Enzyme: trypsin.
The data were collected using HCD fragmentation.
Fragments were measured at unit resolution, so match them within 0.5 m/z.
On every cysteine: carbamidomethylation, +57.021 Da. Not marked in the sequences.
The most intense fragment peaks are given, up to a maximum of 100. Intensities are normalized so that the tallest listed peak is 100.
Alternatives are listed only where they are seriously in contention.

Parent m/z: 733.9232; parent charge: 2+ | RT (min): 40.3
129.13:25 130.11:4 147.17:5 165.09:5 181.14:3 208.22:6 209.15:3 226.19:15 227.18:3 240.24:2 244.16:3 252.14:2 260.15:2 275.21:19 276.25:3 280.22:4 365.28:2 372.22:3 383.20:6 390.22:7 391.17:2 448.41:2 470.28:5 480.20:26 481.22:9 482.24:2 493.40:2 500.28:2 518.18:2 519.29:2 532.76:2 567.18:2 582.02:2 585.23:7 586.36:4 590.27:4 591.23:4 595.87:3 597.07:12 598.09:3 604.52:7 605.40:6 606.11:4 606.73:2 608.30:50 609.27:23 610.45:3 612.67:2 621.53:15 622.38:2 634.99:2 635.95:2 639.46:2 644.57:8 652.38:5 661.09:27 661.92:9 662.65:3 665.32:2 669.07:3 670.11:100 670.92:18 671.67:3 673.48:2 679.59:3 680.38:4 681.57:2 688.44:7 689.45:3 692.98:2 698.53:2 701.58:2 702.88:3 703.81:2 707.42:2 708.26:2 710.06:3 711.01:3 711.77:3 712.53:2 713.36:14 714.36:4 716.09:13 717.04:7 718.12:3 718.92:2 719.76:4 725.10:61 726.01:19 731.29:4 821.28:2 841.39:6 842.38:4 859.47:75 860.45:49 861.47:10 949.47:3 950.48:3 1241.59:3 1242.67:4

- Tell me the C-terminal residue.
  K (lysine).

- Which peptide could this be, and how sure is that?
  * KPPGLDPPFKDKK	0.99

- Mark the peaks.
  y1 +K 147.17, y2 +K 275.21, y3 +D 390.22, y4 +K 518.18, y7 +PPF 859.47, y11 1241.59, y11^2 621.53, y12^2 +P 670.11, b2 +KP 226.19, b6 608.30, b9 +PPF 949.47, b11^2 +KD 597.07, y1-18 129.13, y3-18 372.22, y4-18 500.28, y7-18 841.39, b2-18 208.22, b6-18 590.27, b7-17 688.44, b12^2 or y12-18^2 661.09, p-18^2 725.10, y3 iso1 391.17, b6 iso1 609.27, b7-17 iso1 689.45, y7 iso1 860.45

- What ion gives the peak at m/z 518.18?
  m/z 518.18 is labelled y4, which refers to the last 4 residues (KDKK), charge 1+.

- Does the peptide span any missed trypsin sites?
  Yes, 2: after K10 and K12.

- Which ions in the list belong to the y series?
  y1, y2, y3, y4, y7, y11 and y12.

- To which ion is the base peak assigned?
  The ion observed at m/z 670.11 is y12^2. It represents the last 12 residues (PPGLDPPFKDKK), charge 2+.